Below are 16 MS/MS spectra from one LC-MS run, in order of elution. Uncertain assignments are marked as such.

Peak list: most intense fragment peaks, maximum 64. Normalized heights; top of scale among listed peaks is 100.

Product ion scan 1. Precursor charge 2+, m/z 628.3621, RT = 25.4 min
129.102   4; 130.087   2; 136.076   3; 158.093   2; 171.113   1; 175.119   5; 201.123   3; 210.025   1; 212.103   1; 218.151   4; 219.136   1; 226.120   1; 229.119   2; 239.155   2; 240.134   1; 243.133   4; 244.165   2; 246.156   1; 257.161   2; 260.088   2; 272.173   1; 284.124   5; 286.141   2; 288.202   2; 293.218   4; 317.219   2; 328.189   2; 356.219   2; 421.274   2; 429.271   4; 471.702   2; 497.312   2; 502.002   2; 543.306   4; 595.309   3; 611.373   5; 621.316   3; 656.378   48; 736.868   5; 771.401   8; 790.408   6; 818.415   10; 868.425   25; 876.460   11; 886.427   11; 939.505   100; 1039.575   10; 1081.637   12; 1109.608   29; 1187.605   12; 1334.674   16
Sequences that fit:
1) RILC[+57.0215]LPADVAK [0.65]
2) other [0.35]
Peak identities: y1-H2O at 129.102, y1-NH3 at 130.087, internal-VA at 171.113, y2-NH3 at 201.123, y2 at 218.151, internal-PAD at 284.124, internal-ADV at 286.141, y3 at 317.219, b4 at 543.306, b5 at 656.378, b8 at 939.505, b10 at 1109.608

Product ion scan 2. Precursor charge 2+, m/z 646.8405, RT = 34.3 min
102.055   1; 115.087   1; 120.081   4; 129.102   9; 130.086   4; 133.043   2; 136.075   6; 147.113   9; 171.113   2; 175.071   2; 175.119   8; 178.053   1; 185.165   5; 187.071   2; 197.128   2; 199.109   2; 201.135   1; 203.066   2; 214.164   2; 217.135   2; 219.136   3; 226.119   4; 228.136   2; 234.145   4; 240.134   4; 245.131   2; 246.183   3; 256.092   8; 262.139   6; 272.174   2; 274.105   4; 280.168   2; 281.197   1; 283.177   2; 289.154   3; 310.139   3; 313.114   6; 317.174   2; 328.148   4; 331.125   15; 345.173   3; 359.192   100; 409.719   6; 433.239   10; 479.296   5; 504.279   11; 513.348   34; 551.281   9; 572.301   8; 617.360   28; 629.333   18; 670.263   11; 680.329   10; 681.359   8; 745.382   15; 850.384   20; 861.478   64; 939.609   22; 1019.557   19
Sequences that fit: none found

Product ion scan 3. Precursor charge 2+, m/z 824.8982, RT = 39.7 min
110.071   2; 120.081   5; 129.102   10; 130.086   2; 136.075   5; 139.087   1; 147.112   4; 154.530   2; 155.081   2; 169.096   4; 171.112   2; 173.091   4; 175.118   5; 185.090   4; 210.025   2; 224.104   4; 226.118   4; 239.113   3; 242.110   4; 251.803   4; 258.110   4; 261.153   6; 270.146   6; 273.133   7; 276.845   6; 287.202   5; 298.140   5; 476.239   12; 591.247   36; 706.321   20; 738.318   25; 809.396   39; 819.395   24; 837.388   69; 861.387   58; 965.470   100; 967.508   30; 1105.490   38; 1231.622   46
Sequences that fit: unknown

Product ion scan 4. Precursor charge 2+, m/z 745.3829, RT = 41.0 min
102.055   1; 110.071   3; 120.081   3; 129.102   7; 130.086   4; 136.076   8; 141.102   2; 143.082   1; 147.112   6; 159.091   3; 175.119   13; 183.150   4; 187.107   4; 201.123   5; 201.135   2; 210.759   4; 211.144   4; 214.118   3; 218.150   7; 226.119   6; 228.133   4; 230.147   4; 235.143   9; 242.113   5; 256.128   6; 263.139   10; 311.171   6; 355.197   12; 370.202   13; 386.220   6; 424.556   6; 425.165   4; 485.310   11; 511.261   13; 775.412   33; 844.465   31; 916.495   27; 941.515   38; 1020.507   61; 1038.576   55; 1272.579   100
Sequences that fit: not identified

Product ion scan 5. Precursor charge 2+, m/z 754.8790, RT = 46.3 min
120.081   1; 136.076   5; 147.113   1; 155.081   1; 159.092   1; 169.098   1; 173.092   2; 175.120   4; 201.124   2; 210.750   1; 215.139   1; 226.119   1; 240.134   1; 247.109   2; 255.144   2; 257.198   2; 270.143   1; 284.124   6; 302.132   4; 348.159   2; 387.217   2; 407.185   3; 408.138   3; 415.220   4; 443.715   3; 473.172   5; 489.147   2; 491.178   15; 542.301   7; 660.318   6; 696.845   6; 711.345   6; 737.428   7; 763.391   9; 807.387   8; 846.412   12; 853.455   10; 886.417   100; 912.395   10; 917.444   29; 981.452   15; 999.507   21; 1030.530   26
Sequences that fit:
1) ATEILAM[+15.9949]LDNM[+15.9949]VR [0.60]
2) other [0.40]
Peak identities: b2-H2O at 155.081, b2 at 173.092, y1 at 175.120, b3-H2O at 284.124, b3 at 302.132, b4 at 415.220, y11-NH3++ at 660.318, y6 at 763.391, y7-CH4SO at 846.412, y8 at 981.452

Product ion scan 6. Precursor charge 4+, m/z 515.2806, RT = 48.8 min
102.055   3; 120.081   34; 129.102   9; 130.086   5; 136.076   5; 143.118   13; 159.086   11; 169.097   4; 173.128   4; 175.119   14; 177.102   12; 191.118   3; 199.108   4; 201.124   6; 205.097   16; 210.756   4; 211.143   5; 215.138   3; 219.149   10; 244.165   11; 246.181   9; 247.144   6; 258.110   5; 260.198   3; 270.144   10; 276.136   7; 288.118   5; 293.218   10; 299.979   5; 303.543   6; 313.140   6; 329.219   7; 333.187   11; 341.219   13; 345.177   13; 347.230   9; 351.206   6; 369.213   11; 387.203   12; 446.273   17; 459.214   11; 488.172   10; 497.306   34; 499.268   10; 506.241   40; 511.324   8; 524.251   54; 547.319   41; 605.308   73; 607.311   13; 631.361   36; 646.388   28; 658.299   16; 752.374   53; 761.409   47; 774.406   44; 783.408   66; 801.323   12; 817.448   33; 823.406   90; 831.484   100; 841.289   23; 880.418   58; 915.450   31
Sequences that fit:
1) AVANFSHTLKEVDVTLSAR [0.90]
Mods: none
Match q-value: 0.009
From protein: Sigma 54 modulation/S30EA ribosomal protein C-terminal domain-containing protein (CHLRE_05g237450v5, A0A2K3DSW0)
Residues: 96-114
Organism: Chlamydomonas reinhardtii
Peak identities: Imm-E at 102.055, Imm-F at 120.081, a2 at 143.118, y1 at 175.119, y3 at 333.187, y4 at 446.273, y5 at 547.319, y6 at 646.388, y7 at 761.409

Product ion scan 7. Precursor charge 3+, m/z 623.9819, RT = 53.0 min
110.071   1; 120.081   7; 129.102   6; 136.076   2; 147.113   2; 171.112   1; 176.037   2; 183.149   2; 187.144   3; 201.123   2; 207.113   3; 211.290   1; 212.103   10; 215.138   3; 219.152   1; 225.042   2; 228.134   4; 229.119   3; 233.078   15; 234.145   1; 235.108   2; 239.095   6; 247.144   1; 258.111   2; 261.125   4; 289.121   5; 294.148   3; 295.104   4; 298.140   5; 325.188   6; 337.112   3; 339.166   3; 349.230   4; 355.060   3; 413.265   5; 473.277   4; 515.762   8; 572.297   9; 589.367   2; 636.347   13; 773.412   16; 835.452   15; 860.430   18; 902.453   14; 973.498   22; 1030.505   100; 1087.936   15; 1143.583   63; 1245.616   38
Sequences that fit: not identified

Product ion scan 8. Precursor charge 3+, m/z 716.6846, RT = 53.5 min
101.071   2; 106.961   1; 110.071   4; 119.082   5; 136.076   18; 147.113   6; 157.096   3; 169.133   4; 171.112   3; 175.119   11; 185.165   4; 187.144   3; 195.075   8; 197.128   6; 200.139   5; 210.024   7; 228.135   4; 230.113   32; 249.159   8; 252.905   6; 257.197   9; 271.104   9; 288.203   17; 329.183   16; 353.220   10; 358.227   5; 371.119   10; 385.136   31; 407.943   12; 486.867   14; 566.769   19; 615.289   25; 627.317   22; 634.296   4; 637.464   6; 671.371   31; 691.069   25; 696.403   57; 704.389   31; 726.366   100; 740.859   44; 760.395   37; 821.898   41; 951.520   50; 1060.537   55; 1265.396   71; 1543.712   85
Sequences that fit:
1) TQVLYPEGHDTFPIDM[+15.9949]LR [0.45]
2) other [0.55]
Peak identities: Imm-Q at 101.071, Imm-H at 110.071, Imm-Y at 136.076, y1 at 175.119, b2 at 230.113, y2 at 288.203, b3 at 329.183, y6-CH4SO at 696.403, y6 at 760.395, y13 at 1543.712

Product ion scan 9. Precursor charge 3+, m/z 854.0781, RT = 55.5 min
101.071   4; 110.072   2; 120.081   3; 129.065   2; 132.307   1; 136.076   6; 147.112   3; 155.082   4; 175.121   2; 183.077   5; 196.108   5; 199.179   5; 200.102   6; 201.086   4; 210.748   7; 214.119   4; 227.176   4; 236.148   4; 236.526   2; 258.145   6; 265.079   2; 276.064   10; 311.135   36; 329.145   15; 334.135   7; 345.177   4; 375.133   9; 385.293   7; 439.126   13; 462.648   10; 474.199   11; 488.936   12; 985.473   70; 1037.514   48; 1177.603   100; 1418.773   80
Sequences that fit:
1) EAQYVC[+57.0215]DYILQGGNREEFLQK [0.90]
Mods: carbamidomethylation on C6
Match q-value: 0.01
From protein: 4-hydroxy-3-methylbut-2-enyl diphosphate reductase (CHLRE_08g372950v5, A8JEV9)
Residues: 250-270
Organism: Chlamydomonas reinhardtii
Peak identities: Imm-Q at 101.071, Imm-F at 120.081, Imm-Y at 136.076, y1 at 147.112, b2-H2O at 183.077, internal-IL-CO at 199.179, internal-AQ at 200.102, b2 at 201.086, internal-IL at 227.176, y2-NH3 at 258.145, internal-C[+57.0215]D at 276.064, b3-H2O at 311.135, b3 at 329.145, internal-VC[+57.0215]D at 375.133, internal-C[+57.0215]DY at 439.126, b4-H2O at 474.199, y16++ at 985.473, y10 at 1177.603

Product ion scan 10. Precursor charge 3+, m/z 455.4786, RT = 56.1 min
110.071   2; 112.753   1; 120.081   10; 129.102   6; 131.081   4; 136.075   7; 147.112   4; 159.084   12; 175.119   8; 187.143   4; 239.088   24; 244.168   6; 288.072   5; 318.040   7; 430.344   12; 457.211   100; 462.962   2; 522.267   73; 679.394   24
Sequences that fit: no confident match

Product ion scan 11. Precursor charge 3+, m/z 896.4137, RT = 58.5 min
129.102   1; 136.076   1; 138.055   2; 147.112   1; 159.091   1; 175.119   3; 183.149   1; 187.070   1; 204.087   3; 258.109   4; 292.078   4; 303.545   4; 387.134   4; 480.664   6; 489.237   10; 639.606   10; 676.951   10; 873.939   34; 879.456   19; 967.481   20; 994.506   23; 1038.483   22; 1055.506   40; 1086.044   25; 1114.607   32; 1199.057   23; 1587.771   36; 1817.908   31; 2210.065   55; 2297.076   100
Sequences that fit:
1) MC[+57.0215]VSTYQAASGAGAAAMEELRQQTR [0.70]
2) other [0.30]
Peak identities: Imm-Y at 136.076, y1 at 175.119, b2 at 292.078, y17++ at 873.939, y18 at 1817.908, y21 at 2210.065, y22 at 2297.076

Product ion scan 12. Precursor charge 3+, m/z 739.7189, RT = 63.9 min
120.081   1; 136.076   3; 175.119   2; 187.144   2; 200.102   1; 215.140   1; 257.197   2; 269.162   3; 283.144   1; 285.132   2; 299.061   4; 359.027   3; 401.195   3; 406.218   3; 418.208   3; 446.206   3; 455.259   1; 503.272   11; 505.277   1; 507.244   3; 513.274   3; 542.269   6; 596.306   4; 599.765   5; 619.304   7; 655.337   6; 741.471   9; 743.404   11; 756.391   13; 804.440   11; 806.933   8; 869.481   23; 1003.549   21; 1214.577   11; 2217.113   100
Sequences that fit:
1) LTPANYIGNAAQQATSLPHHL [0.90]
Mods: none
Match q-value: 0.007
Peak identities: Imm-Y at 136.076, a2 at 187.144, b2 at 215.140, y2 at 269.162, internal-PAN at 283.144, y3 at 406.218, internal-PANY at 446.206, y4 at 503.272, b7-NH3 at 756.391, y7 at 804.440, y9 at 1003.549

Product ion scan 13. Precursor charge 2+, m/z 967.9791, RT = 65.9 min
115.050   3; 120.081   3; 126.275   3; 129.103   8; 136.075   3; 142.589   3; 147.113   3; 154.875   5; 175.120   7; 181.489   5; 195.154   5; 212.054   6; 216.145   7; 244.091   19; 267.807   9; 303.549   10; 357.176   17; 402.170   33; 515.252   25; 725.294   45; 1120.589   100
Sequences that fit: unidentified

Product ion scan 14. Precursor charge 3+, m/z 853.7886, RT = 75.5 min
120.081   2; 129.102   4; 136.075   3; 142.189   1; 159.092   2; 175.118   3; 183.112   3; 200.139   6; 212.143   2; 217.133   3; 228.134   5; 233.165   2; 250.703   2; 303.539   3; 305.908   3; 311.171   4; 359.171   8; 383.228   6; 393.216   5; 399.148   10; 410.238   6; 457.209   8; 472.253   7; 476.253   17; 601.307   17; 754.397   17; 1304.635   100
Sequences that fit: not identified

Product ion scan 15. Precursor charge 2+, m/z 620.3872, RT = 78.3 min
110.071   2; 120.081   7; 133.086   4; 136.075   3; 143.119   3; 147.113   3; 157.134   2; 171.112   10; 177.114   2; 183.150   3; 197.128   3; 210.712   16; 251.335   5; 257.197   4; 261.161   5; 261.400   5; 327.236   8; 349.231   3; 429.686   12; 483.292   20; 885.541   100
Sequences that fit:
1) VAALPSLLAGLSK [0.30]
2) other [0.70]
Peak identities: a2 at 143.119, y1 at 147.113, b2 at 171.112, y9 at 885.541

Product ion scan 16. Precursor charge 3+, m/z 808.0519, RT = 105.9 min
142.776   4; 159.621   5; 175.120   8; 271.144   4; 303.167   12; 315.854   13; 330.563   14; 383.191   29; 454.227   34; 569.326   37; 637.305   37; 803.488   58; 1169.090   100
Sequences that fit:
1) [-17.0265]-QSIAALLDDGDYDDGSYGPVLVR [0.60]
2) other [0.40]
Peak identities: y1 at 175.120, b4 at 383.191, b5 at 454.227, y7 at 803.488

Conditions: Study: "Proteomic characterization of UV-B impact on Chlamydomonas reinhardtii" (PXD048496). Sampled organism(s): Chlamydomonas reinhardtii. Proteolysis: trypsin. The instrument in this experiment was Q Exactive HF.